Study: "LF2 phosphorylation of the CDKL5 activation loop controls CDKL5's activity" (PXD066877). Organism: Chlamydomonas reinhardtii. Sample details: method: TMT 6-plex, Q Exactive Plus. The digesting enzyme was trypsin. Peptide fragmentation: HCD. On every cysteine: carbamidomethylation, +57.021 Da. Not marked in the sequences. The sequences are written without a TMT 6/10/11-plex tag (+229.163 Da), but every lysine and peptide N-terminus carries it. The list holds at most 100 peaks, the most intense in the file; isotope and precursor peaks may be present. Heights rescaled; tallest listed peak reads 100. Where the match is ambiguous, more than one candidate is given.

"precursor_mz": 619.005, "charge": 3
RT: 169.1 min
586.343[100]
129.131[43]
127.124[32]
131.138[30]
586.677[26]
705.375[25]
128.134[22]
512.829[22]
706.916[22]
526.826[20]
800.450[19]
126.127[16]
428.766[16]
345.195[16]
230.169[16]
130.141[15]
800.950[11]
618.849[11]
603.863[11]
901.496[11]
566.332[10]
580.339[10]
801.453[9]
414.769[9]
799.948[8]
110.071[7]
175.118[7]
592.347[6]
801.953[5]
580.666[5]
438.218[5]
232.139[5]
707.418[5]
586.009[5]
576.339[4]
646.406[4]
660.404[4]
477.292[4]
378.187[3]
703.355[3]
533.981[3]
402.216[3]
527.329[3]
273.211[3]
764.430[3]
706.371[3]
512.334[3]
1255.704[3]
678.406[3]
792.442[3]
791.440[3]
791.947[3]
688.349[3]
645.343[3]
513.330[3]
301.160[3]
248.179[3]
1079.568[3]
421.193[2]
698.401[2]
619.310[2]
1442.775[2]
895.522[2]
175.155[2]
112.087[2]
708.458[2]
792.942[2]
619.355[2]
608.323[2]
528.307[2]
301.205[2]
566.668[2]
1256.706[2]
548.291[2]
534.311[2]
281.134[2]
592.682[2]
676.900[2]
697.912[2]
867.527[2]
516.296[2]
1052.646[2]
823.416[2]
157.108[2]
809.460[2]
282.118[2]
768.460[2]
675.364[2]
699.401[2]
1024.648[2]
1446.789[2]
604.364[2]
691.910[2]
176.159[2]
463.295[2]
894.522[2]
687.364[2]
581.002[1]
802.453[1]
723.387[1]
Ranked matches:
1) DGPKPVPGIHS(ph)GR (prob. 99%)
Elemental formula: C73[13C]8H134N21[15N]2O24P | Explained intensity: 66% | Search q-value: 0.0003 | Organism: Chlamydomonas reinhardtii | Order not fixed by the main ion series: P3-K4, P7-G8, H10-S11
Fragment annotation:
586.343	precursor-H3PO4+++
129.131	reporter ion
127.124	reporter ion
131.138	reporter ion
586.677	precursor-H3PO4+++ iso1
705.375	y7-H3PO4+
128.134	reporter ion
706.916	y12-H3PO4++
526.826	b6++
126.127	reporter ion
428.766	b4++
345.195	b1+
230.169	whole tag
130.141	reporter ion
603.863	b8++
901.496	y9-H3PO4+
110.071	immonium H
175.118	y1+
438.218	y4-H3PO4+
232.139	y2+
707.418	y12-H3PO4++ iso1
660.404	b9++
477.292	b5++
402.216	b2+
527.329	b6++ iso1
512.334	int. GPK
678.406	y11-H3PO4++
301.160	y3-H3PO4+
112.087	immonium R-NH3
608.323	y6-H3PO4+
1052.646	b6+
157.108	y1-H2O+
1024.648	a6+
604.364	b8++ iso1